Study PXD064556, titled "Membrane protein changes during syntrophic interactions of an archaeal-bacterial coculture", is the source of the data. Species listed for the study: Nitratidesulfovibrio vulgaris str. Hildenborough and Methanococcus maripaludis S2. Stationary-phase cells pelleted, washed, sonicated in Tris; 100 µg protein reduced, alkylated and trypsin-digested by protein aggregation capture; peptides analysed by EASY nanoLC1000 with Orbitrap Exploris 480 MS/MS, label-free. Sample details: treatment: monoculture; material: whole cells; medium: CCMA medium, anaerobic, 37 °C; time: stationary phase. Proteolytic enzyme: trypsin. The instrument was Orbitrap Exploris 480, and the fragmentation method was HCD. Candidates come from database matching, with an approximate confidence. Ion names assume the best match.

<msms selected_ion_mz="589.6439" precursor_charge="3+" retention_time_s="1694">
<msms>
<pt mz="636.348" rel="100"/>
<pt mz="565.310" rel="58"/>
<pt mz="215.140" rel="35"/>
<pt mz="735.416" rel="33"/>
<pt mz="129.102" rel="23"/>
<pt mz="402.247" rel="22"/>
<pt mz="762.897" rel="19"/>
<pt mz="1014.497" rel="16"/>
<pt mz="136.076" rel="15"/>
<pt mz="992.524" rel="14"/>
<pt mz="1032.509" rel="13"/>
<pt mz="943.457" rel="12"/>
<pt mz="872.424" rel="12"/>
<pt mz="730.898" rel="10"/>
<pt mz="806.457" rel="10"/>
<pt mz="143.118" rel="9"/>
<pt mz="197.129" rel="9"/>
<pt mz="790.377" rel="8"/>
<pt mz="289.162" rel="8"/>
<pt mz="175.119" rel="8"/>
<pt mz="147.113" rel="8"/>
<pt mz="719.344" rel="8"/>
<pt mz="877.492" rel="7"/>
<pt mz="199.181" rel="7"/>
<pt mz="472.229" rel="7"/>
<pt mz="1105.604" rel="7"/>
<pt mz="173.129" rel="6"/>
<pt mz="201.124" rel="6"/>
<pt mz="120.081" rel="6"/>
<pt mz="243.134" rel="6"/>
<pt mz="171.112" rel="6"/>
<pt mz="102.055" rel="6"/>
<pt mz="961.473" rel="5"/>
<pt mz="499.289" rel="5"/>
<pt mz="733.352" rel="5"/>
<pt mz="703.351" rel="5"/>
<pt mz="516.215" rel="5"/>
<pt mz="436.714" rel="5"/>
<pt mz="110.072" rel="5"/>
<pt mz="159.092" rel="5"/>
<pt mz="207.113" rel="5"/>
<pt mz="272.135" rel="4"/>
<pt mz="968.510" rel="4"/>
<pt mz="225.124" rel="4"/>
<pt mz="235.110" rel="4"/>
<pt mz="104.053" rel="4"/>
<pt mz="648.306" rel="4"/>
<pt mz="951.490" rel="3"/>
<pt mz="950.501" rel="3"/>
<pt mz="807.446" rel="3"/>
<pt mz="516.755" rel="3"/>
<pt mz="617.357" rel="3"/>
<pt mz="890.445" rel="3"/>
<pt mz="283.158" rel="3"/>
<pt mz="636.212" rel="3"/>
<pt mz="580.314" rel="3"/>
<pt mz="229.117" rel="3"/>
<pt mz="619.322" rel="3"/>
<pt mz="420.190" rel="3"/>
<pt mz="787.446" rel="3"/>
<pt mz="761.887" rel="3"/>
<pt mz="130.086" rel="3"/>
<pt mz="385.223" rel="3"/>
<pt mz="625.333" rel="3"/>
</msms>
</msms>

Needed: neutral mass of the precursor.
1765.910 Da, from (m/z − 1.00728) × 3.

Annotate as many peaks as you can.
y1 +R 175.12, y2 +N 289.16, y3 +L 402.25, y4 +Y 565.31, y4 2+ 283.16, y5 +A 636.35, y6 +V 735.42, y7 +A 806.46, y8 +A 877.49, y9 +D 992.52, y10 +L 1105.60, y11 2+ +K 617.36, y14 2+ +SGM[+15.9949] 762.90, b2 +EL 243.13, b9 961.47, b10 +A 1032.51, b10 2+ 516.76, y2-NH3 272.14, y3-NH3 385.22, y5-NH3 619.32, y14-CH4SO 2+ 730.90, b2-H2O 225.12, b5-H2O 516.22, b8-H2O 872.42, b8-H2O 2+ 436.71, b9-H2O 943.46, b9-H2O 2+ 472.23, b10-CH4SO 968.51, b10-H2O 1014.50, a1 102.06, a2 215.14, internal-AV-CO 143.12, internal-AV 171.11, internal-LS-CO 173.13, internal-LS 201.12, internal-AY-CO 207.11, internal-LD 229.12, internal-AY 235.11, internal-SGM[+15.9949]K 420.19, immonium M 104.05, immonium Y 136.08

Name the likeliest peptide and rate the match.
ELSGM[+15.9949]KLDAAVAYLNR
Match probability: 99%

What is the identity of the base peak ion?
Peak at m/z 636.348, assigned y5: the last 5 residues (AYLNR), charge 1+.

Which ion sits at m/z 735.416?
The signal at m/z 735.416 is annotated y6: the last 6 residues (VAYLNR), charge 1+.

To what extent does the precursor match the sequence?
Calculated m/z: 589.6417; error: +3.7 ppm.

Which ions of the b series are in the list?
b2, b9 and b10.